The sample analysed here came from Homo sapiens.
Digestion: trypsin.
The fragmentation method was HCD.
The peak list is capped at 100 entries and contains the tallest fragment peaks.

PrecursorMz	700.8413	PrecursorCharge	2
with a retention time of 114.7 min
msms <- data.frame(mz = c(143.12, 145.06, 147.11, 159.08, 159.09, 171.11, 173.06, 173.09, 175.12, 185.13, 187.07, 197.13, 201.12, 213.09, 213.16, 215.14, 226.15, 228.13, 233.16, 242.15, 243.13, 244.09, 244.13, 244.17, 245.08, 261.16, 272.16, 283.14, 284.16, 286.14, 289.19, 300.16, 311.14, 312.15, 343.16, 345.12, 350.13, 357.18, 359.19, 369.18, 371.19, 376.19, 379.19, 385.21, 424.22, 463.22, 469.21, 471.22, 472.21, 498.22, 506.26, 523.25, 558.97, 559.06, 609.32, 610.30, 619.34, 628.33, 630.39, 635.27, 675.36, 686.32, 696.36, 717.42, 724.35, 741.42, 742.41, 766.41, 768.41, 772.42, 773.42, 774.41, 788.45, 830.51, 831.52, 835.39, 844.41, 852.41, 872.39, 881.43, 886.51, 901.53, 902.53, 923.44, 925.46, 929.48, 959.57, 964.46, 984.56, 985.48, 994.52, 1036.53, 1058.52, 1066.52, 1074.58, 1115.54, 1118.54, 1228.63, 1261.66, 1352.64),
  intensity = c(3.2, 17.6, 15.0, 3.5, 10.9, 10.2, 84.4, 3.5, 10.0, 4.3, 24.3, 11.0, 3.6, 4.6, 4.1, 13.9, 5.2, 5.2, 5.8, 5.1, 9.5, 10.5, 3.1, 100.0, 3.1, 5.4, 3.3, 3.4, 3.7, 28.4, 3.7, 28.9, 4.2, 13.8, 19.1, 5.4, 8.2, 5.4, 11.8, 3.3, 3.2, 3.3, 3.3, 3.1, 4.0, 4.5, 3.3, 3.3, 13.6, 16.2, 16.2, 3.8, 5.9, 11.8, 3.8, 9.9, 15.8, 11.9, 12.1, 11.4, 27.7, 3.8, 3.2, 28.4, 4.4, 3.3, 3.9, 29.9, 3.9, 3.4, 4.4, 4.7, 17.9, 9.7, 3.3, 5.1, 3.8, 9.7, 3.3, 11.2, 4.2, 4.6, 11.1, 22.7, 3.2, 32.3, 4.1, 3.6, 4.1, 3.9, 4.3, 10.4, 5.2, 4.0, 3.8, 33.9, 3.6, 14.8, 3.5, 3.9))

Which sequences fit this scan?
[Carbamyl]-ELGEYFLFDPK (0.99)

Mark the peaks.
{"147.11": "y1", "244.17": "y2", "359.19": "y3", "506.26": "y4", "619.34": "y5", "766.41": "y6", "929.48": "y7", "1058.52": "y8", "1115.54": "y9", "1228.63": "y10", "173.06": "b1", "286.14": "b2", "343.16": "b3", "472.21": "b4", "635.27": "b5", "226.15": "y2-H2O", "145.06": "a1", "143.12": "int. LG-CO", "159.08": "int. GE-CO", "171.11": "int. LG", "187.07": "int. GE", "213.09": "int. DP", "233.16": "int. FL-CO", "261.16": "int. FL", "283.14": "int. YF-CO", "300.16": "int. LGE", "311.14": "int. YF", "350.13": "int. GEY", "376.19": "int. LFD", "424.22": "int. YFL", "463.22": "int. LGEY", "523.25": "int. FLFD"}